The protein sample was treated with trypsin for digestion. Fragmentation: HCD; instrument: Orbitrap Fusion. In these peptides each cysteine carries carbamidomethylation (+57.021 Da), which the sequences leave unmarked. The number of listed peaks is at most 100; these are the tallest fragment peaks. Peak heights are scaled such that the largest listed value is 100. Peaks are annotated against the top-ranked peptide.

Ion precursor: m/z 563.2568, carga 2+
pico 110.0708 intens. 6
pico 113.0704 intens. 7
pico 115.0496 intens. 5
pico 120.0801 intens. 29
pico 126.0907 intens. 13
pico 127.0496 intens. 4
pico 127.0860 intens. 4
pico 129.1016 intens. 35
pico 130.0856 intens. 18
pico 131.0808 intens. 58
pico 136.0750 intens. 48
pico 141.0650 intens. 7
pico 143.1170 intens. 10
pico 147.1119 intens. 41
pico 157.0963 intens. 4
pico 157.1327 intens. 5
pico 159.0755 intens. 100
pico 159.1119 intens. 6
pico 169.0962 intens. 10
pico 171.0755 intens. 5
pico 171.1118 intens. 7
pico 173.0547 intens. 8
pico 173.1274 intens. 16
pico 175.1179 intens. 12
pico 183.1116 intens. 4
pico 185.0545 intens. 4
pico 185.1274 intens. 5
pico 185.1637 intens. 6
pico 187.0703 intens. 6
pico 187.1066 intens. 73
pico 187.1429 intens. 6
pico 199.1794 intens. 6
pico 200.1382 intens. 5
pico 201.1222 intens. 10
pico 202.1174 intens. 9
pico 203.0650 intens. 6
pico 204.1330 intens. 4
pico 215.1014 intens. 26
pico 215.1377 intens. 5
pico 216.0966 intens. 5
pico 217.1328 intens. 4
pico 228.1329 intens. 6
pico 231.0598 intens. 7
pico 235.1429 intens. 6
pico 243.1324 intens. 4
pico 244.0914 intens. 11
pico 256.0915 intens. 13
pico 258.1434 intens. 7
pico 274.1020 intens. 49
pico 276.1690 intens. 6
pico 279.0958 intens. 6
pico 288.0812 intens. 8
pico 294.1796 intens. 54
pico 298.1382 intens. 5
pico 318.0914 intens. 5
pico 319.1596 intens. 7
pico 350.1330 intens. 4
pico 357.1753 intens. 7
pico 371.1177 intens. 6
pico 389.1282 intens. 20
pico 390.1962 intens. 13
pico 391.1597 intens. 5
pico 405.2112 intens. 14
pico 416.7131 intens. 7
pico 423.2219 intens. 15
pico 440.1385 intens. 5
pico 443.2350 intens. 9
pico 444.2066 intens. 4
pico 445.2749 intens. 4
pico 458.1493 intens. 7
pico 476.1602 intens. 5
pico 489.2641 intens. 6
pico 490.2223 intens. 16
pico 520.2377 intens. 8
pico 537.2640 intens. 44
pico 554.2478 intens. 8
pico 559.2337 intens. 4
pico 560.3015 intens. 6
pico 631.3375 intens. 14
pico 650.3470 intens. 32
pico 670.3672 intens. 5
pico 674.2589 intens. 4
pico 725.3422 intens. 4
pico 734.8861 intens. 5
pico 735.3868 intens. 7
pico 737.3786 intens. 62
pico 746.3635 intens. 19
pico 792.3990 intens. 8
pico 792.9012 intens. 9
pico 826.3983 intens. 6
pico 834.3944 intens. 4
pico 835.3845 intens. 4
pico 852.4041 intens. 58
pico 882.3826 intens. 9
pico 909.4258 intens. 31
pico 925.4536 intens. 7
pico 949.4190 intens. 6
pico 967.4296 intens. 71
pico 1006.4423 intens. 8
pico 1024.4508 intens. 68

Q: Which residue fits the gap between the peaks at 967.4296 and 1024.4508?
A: A gap of 57.0212 fits glycine (G), residue mass 57.0215.

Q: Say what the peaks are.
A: 159.0755 b2, 967.4296 y8, 1024.4508 y9, 737.3786 y6, 131.0808 a2, 852.4041 y7, 294.1796 y2, 274.1020 b3, 537.2640 y4, 147.1119 y1, 129.1016 y1-H2O, 650.3470 y5, 120.0801 F immonium, 389.1282 b4, 130.0856 y1-NH3, 173.1274 SL-CO internal, 423.2219 y3, 405.2112 y3-H2O, 256.0915 b3-H2O, 244.0914 NE internal, 201.1222 SL internal, 520.2377 y4-NH3, 173.0547 GD internal, 288.0812 GDD internal, 1006.4423 y9-H2O, 554.2478 prec-H2O²⁺, 458.1493 b5-H2O, 141.0650 b2-H2O, 231.0598 DD internal, 357.1753 LNE internal, 949.4190 y8-H2O, 203.0650 DS internal, 276.1690 y2-H2O, 371.1177 b4-H2O, 228.1329 LN internal, 476.1602 b5, 200.1382 LN-CO internal, 391.1597 NEF internal, 318.0914 DDS internal, 216.0966 NE-CO internal, 834.3944 y7-H2O, 444.2066 SLNE internal, 183.1116 SL-H2O internal, 835.3845 y7-NH3, 185.0545 DS-H2O internal

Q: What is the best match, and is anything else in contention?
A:
* TGDDSLNEFK - 99%